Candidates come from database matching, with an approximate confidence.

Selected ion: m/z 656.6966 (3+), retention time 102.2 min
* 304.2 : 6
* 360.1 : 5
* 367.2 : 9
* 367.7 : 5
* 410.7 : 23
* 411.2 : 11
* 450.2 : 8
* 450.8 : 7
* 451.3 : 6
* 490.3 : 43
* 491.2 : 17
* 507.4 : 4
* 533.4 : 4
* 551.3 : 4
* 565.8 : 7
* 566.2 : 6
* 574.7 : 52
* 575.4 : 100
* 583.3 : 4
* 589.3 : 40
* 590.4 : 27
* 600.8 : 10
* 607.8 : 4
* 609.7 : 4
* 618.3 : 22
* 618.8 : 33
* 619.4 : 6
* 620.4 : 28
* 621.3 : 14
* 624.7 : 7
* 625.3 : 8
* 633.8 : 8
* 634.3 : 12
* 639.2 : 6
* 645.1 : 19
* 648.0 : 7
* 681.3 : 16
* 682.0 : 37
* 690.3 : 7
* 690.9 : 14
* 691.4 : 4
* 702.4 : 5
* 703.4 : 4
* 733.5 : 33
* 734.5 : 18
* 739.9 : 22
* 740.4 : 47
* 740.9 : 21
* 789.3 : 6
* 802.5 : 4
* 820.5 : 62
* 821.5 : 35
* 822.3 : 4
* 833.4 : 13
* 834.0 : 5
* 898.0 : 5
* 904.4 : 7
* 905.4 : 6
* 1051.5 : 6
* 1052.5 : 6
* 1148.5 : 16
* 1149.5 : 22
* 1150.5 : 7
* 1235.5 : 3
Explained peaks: 304.2 y2, 367.2 b4^2+, 410.7 b5^2+, 490.3 y3, 491.2 y3 isotope, 507.4 b2, 565.8 y9-18^2+, 574.7 y9^2+, 589.3 y4, 618.3 y10^2+, 620.4 b3, 621.3 b3 isotope, 634.3 b9^2+, 681.3 b10-18^2+, 690.9 b10^2+, 702.4 y5, 733.5 b4, 734.5 b4 isotope, 740.4 b11^2+, 789.3 y6, 802.5 b5-18, 820.5 b5, 821.5 b5 isotope, 833.4 b12^2+, 904.4 y7, 1051.5 y8, 1148.5 y9, 1235.5 y10
Match: (tmtpro)-TTLLSPFDSLVWER (99%)
Formula: C85[13C]7H143N19[15N]2O26 | Calculated mass: 1967.0689 Da | Mass error: -0.5 ppm | Cleavages seen: 11 of 13 | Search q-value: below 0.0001 | Taxon: Streptomyces formicae

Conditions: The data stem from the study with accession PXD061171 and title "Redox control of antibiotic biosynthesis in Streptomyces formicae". Taxonomy: Streptomyces formicae. Recorded for this sample: material: whole-cell biomass; medium: SFM agar; time: 5 days growth. Protein digestion was performed with trypsin. These are CID spectra acquired on Orbitrap Eclipse. Low-resolution MS/MS; allow 0.5 m/z on fragment masses.